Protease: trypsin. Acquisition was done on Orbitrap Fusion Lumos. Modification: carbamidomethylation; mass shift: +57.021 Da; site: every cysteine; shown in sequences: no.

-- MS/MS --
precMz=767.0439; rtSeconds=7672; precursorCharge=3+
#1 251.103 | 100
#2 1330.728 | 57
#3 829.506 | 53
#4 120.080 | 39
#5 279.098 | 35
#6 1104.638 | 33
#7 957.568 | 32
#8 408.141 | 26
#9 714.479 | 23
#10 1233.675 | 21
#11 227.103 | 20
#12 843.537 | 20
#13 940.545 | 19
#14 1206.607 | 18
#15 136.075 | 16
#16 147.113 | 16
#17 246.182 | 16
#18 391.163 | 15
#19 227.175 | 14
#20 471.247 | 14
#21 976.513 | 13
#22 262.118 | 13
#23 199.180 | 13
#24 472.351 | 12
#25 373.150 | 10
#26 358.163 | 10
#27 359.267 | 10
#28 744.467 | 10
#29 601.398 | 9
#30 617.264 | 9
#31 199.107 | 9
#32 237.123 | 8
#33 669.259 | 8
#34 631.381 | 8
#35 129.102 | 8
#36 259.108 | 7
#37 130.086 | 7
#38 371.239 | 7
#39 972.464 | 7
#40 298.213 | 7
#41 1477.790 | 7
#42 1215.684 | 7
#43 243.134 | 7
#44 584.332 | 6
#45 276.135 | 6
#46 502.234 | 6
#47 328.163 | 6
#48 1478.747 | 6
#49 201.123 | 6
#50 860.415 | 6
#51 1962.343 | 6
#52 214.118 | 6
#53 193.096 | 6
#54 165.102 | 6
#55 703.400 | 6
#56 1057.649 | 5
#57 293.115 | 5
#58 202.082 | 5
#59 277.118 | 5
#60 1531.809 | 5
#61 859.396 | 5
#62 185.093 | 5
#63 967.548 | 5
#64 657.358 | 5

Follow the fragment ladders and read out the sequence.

With m/z 767.0439 and charge 3+, the precursor has a neutral mass of 2298.110 Da.

Reading the y ions from the C-terminus, with water plus a proton (19.018) as the start:
y1 147.113: +128.095 = K
y2 246.182: +99.069 = V
y3 359.267: +113.085 = L/I
y4 472.351: +113.084 = L/I
y5 601.398: +129.047 = E
y6 714.479: +113.081 = L/I
y7 829.506: +115.027 = D
y8 957.568: +128.062 = Q
y9 1104.638: +147.070 = F
y10 1233.675: +129.037 = E
y11 1330.728: +97.053 = P
y13 1531.809: +201.081 = a gap, perhaps N + S
From the final y ion to the whole peptide (MH+): 767.31 = residues not identified by this step

b ladder, starting at 1.007 for a proton, read from the N-terminus:
b2 279.098: +278.091 = a gap, perhaps D + Y, or F + M, or M + M(+15.99)
b3 408.141: +129.043 = E
b5 669.259: +261.118 = a gap, perhaps F + N

Given the precursor mass, the b ion at 669.259 and the y ion at 1531.809 break bonds that are 99.06 apart: V

These steps get as far as [278.091]E[261.118]V[201.081]PEFQDLELLVK, leaving the gaps open. L = Leu or Ile.

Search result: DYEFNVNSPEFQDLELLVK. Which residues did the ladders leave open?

Gap 278.091 -> DY (278.090)
Gap 261.118 -> FN (261.111)
Gap 201.081 -> NS (201.075)
The whole peptide comes to 2298.106 Da, against 2298.110 measured.

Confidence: 0.99
Fragment matches:
immonium F	120.080
y1-18	129.102
y1-17	130.086
immonium Y	136.075
y1	147.113
internal SP	185.093
internal PE-28	199.107
internal LL-28	199.180
internal NS	202.082
internal NV	214.118
internal PE	227.103
internal LL	227.175
internal LE	243.134
y2	246.182
a2	251.103
internal EF-18	259.108
internal FN	262.118
internal FQ	276.135
internal EF	277.118
b2	279.098
internal YE	293.115
internal NVN	328.163
internal DLE	358.163
y3	359.267
internal EFN-18	373.150
internal EFN	391.163
b3	408.141
internal DLEL	471.247
y4	472.351
internal PEFQ	502.234
y5	601.398
y11-17^2+	657.358
b5	669.259
y6	714.479
y7	829.506
y8-17	940.545
y8	957.568
y9	1104.638
y10	1233.675
y11	1330.728
y13	1531.809